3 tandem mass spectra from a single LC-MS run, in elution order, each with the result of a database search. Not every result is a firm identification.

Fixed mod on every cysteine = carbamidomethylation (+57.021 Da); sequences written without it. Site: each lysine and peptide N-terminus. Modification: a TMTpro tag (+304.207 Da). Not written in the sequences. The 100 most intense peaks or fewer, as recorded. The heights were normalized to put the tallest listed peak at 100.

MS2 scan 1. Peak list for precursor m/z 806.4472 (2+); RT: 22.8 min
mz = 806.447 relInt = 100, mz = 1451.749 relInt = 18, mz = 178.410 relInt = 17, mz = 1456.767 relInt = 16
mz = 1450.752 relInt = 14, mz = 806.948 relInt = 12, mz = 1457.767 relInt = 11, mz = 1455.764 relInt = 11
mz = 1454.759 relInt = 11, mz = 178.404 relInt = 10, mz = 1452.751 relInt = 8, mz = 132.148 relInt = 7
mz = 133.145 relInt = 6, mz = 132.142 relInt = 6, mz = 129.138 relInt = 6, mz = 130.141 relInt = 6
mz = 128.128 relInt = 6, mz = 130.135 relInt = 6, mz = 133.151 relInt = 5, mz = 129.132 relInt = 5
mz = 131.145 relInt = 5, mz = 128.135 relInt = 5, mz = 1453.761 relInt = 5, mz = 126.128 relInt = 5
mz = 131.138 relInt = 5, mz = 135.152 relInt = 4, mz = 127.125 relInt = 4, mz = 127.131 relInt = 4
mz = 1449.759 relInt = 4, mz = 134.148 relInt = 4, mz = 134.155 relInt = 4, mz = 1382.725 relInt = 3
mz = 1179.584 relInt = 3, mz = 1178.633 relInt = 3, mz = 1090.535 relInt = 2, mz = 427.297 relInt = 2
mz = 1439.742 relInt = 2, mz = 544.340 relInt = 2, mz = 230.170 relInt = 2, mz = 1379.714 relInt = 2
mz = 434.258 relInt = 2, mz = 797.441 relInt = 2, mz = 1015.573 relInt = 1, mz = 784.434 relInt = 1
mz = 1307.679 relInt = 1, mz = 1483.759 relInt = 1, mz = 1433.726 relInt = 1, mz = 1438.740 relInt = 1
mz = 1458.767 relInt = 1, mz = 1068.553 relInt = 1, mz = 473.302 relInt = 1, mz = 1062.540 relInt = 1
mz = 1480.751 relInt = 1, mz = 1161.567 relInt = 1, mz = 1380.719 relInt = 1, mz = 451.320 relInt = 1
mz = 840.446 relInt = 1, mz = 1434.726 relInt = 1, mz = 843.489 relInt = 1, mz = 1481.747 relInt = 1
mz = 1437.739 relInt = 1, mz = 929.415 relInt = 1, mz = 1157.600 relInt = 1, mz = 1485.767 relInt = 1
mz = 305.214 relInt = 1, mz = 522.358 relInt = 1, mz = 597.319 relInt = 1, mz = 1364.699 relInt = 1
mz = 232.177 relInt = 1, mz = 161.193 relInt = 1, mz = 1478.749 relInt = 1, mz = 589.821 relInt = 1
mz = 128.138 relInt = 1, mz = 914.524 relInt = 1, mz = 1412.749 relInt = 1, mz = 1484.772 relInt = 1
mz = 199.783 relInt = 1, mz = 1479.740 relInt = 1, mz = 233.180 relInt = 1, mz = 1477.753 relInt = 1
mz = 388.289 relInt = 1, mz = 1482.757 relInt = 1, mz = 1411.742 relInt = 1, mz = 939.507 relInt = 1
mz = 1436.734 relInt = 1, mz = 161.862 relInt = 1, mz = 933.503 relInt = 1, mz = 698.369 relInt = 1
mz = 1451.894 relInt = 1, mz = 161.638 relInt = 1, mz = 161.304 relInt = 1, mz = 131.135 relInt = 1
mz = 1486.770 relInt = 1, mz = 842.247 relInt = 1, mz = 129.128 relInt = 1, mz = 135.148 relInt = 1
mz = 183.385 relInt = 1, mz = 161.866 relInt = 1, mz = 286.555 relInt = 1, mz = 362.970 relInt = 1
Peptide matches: {"EYTAAVEAK, carrying a sodium ion in place of a proton (+21.982 Da) at an undetermined site": "40%", "anything else": "60%"}
Ion assignments:
| m/z | ion |
|---|---|
| 126.128 | reporter |
| 127.125 | reporter |
| 127.131 | reporter |
| 128.128 | reporter |
| 128.135 | reporter |
| 128.138 | reporter |
| 129.128 | reporter |
| 129.132 | reporter |
| 129.138 | reporter |
| 130.135 | reporter |
| 130.141 | reporter |
| 131.135 | reporter |
| 131.138 | reporter |
| 131.145 | reporter |
| 132.142 | reporter |
| 132.148 | reporter |
| 133.145 | reporter |
| 133.151 | reporter |
| 134.148 | reporter |
| 134.155 | reporter |
| 135.148 | reporter |
| 135.152 | reporter |
| 305.214 | cleaved tag |
| 434.258 | b1 |
| 451.320 | y1 |
| 522.358 | y2 |
| 589.821 | y8++ |
| 597.319 | b2 |
| 698.369 | b3 |
| 797.441 | p-H2O++ |
| 806.447 | p++ |
| 806.948 | p++ 13C |
| 840.446 | b5 |
| 843.489 | y5 |
| 914.524 | y6 |
| 939.507 | b6 |
| 1015.573 | y7 |
| 1062.540 | a7 |
| 1090.535 | b7 |
| 1161.567 | b8 |
| 1178.633 | y8 |

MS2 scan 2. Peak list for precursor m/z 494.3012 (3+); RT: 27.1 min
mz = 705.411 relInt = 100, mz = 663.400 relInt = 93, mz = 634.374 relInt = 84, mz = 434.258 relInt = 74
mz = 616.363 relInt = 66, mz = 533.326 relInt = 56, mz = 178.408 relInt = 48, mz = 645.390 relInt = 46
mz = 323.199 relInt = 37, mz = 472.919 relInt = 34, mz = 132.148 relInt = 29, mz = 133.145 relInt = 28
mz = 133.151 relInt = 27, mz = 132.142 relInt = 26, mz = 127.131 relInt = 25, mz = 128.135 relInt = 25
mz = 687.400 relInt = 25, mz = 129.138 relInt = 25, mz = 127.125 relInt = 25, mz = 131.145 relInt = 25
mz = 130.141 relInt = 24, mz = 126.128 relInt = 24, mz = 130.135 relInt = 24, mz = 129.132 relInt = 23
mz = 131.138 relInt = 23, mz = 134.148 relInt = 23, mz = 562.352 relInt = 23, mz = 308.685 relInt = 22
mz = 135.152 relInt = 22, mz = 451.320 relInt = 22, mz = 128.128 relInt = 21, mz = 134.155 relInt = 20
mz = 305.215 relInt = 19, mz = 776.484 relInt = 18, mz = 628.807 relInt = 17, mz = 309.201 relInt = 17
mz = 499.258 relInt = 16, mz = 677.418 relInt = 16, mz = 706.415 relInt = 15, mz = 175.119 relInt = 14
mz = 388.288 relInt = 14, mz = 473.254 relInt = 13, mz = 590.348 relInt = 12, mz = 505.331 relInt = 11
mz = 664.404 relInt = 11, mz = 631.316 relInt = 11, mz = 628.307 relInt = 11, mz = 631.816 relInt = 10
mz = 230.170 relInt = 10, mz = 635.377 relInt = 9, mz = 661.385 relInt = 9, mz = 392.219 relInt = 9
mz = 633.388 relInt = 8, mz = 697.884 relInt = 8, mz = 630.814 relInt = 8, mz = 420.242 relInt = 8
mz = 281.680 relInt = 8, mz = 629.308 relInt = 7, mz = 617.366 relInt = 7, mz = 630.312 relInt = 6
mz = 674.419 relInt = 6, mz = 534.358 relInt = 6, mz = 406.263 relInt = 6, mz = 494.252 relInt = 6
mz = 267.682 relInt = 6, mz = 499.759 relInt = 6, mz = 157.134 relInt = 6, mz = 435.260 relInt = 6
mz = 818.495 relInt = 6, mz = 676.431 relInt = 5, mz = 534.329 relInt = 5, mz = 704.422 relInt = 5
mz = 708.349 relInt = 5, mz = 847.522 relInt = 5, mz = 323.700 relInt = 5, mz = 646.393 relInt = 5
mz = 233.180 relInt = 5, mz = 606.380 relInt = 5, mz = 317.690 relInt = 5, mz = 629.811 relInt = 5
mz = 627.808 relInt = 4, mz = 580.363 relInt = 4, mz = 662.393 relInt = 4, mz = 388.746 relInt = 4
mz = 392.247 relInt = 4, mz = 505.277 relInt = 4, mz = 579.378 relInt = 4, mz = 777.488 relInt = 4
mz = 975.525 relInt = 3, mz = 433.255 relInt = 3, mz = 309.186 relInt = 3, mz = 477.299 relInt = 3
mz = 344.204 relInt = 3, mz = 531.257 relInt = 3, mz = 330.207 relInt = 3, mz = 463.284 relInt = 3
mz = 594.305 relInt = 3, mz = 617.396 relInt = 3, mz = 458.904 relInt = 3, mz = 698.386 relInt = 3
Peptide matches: {"EVTAIET[Dehydrated]K": "90%"}
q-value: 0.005
Ion assignments:
| m/z | ion |
|---|---|
| 126.128 | reporter |
| 127.125 | reporter |
| 127.131 | reporter |
| 128.128 | reporter |
| 128.135 | reporter |
| 129.132 | reporter |
| 129.138 | reporter |
| 130.135 | reporter |
| 130.141 | reporter |
| 131.138 | reporter |
| 131.145 | reporter |
| 132.142 | reporter |
| 132.148 | reporter |
| 133.145 | reporter |
| 133.151 | reporter |
| 134.148 | reporter |
| 134.155 | reporter |
| 135.152 | reporter |
| 267.682 | y2++ |
| 305.215 | cleaved tag |
| 323.199 | y3-H2O++ |
| 323.700 | y3-H2O++ 13C |
| 388.746 | y4++ |
| 406.263 | a1 |
| 434.258 | b1 |
| 435.260 | b1 13C |
| 451.320 | y1 |
| 505.331 | a2 |
| 533.326 | b2 |
| 534.329 | b2 13C |
| 534.358 | y2 |
| 606.380 | a3 |
| 616.363 | b3-H2O |
| 617.366 | b3-H2O 13C |
| 634.374 | b3 |
| 635.377 | b3 13C |
| 645.390 | y3-H2O |
| 646.393 | y3-H2O 13C |
| 663.400 | y3 |
| 664.404 | y3 13C |
| 677.418 | a4 |
| 687.400 | b4-H2O |
| 705.411 | b4 |
| 706.415 | b4 13C |
| 776.484 | y4 |
| 777.488 | y4 13C |
| 818.495 | b5 |
| 847.522 | y5 |

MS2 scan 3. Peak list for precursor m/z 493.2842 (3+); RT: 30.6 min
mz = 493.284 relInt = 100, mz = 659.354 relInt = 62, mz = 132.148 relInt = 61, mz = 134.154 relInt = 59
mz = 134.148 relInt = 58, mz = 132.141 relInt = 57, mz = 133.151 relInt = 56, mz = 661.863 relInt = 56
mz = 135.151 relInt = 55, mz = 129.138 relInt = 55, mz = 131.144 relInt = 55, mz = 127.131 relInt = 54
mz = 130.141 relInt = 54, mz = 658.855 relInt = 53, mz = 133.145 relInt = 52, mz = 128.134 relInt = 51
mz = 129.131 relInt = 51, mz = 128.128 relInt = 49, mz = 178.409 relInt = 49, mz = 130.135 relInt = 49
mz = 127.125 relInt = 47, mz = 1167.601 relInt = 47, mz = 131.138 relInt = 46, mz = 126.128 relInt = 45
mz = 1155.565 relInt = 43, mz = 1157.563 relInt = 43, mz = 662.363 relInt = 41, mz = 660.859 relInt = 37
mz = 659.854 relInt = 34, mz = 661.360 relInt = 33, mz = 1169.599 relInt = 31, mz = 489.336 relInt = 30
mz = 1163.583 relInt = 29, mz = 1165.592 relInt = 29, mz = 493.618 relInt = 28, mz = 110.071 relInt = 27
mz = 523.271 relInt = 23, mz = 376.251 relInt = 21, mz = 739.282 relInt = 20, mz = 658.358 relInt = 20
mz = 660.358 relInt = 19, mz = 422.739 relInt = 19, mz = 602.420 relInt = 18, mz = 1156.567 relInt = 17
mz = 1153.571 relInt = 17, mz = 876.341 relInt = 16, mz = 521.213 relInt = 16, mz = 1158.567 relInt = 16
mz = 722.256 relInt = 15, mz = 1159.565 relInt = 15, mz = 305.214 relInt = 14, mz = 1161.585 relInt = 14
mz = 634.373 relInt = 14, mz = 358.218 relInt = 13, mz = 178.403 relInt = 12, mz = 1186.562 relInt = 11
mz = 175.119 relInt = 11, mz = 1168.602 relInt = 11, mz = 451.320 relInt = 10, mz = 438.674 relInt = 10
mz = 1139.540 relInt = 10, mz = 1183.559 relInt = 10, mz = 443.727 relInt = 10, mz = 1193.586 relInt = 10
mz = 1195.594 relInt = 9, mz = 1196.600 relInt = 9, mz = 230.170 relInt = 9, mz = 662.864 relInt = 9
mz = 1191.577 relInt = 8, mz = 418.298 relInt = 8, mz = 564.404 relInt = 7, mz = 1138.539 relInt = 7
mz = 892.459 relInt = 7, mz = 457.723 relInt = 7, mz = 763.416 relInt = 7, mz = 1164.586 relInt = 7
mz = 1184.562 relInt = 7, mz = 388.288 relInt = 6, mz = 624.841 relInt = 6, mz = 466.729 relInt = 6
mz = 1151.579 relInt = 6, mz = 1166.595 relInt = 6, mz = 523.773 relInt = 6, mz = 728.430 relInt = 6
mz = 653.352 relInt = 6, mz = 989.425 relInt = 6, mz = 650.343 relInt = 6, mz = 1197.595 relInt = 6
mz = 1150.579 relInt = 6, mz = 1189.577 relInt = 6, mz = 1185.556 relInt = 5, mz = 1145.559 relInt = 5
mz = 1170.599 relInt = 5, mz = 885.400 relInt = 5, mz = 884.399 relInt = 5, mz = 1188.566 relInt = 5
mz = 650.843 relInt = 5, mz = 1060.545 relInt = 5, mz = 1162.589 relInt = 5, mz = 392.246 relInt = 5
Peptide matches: {"LSEEELK with a sodium ion in place of a proton (+21.982 Da); the site is not settled": "20%", "ISEEEIK with a sodium ion in place of a proton (+21.982 Da); the site is not settled": "20%", "anything else": "60%"}
Ion assignments (first sequence):
| m/z | ion |
|---|---|
| 126.128 | reporter |
| 127.125 | reporter |
| 127.131 | reporter |
| 128.128 | reporter |
| 128.134 | reporter |
| 129.131 | reporter |
| 129.138 | reporter |
| 130.135 | reporter |
| 130.141 | reporter |
| 131.138 | reporter |
| 131.144 | reporter |
| 132.141 | reporter |
| 132.148 | reporter |
| 133.145 | reporter |
| 133.151 | reporter |
| 134.148 | reporter |
| 134.154 | reporter |
| 135.151 | reporter |
| 305.214 | cleaved tag |
| 358.218 | y3++ |
| 418.298 | b1 |
| 422.739 | y4++ |
| 451.320 | y1 |
| 493.284 | p+++ |
| 493.618 | p+++ 13C |
| 564.404 | y2 |
| 634.373 | b3 |
| 763.416 | b4 |
| 1060.545 | y6 |

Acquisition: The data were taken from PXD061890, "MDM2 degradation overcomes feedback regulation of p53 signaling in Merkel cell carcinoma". The sample originates from Homo sapiens. The study tests whether degrading MDM2 (KTX-049, KT-253) activates p53 more potently than inhibiting it (DS-3032) in Merkel cell carcinoma. In this dataset, virus-positive MCC cell lines MKL-1 and WaGa were treated in triplicate with DMSO, KTX-049 or DS-3032 for 1 or 24 h. Their proteomes were profiled by TMT multiplexing, with each run being one fraction of a cell-line plex. Digested with trypsin. Instrument: Orbitrap Fusion Lumos (fragmentation by HCD).